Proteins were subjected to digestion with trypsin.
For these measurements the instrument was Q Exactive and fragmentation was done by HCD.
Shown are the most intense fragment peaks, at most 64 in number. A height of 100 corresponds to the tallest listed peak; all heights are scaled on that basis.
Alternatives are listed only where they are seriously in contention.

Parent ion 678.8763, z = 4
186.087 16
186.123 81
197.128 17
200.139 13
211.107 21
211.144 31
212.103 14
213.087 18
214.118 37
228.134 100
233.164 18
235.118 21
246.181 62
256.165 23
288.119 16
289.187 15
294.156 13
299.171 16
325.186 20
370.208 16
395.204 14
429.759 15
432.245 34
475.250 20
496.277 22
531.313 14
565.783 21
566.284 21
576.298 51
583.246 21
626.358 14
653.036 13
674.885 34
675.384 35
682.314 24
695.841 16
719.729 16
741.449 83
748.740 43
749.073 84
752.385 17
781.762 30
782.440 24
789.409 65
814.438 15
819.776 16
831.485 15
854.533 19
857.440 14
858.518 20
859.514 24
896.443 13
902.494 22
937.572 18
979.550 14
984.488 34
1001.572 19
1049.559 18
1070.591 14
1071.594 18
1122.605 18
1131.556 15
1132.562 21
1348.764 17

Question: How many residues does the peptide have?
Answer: It contains 26 residues.

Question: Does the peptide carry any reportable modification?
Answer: Yes. On the peptide: oxidation on M18.

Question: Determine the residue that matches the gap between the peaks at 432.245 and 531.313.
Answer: Subtraction gives 99.068, which matches the residue mass of valine (V) (99.068).

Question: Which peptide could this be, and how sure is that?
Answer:
  AALNVSAETGHVITPHIM[+15.9949]IPLVGEVK 0.99

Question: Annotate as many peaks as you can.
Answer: 246.18 y2 | 256.17 b3 | 288.12 internal SAE | 294.16 internal GHV | 299.17 internal ALN | 370.21 b4 | 395.20 internal TGHV | 432.25 y4 | 496.28 internal PLVGE | 531.31 y5 | 626.36 y11^2+ | 653.04 y18^3+ | 674.89 y12^2+ | 675.38 y12^2+ iso1 | 719.73 y20^3+ | 741.45 y7 | 748.74 y21^3+ | 749.07 y21^3+ iso1 | 781.76 y22^3+ | 819.78 y23^3+ | 831.49 y15^2+ | 854.53 y8 | 857.44 b9 | 896.44 b10-H2O | 937.57 y9-CH4SO | 1001.57 y9 | 1122.61 y21^2+ | 1348.76 y12